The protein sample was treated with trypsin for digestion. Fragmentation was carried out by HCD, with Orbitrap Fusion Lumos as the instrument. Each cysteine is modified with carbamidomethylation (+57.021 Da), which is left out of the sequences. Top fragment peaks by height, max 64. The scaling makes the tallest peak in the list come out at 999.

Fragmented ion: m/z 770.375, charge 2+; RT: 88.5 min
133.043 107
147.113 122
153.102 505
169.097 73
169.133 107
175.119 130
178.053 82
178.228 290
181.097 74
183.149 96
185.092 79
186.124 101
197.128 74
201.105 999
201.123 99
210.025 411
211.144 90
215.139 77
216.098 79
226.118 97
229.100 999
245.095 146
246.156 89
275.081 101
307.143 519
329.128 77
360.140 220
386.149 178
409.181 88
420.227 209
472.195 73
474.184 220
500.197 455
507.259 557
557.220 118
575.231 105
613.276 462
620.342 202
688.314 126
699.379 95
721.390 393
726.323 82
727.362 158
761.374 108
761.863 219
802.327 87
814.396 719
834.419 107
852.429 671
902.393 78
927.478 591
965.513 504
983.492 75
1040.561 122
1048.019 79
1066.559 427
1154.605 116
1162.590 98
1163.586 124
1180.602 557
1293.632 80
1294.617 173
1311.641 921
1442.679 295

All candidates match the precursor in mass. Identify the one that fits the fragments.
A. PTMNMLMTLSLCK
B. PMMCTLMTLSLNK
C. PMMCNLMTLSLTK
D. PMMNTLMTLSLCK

Answer: D

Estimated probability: 99%
Peak annotations: 201.105: a2, 229.100: b2, 1311.641: y11, 852.429: y7, 507.259: y4, 1180.602: y10, 307.143: y2, 965.513: y8, 1066.559: y9, 721.390: y6, 1442.679: y12, 474.184: b4, 360.140: b3, 761.863: precursor-NH3 2+, 420.227: y3, 620.342: y5, 1294.617: y11-NH3, 688.314: b6, 1163.586: y10-NH3, 147.113: y1, 557.220: b5-H2O, 761.374: precursor-H2O 2+, 133.043: imm(C(cam)), 834.419: y7-H2O, 575.231: b5, 201.123: int LS, 1162.590: y10-H2O, 802.327: b7-NH3, 1293.632: y11-H2O, 216.098: int NT, 902.393: b8-H2O, 215.139: int TL, 197.128: int TL-H2O